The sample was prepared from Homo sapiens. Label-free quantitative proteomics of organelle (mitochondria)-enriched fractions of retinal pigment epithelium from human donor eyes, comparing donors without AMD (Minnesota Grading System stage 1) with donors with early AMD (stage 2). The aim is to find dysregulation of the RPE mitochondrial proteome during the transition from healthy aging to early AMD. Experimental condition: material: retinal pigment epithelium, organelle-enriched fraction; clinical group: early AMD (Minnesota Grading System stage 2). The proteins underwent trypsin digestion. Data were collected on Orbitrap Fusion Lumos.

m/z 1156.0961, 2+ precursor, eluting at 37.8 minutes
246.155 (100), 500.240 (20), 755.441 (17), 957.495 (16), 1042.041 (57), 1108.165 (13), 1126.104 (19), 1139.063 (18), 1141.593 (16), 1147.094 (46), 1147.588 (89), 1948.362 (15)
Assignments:
y(2)	246.155
b(4)	500.240
y(19)^2	1042.041
precursor-18^2	1147.094
precursor-17^2	1147.588
Top candidate: LDRDSLVHSSPHVALSHVDAR (confidence 60%)
Neutral mass: 2310.178 Da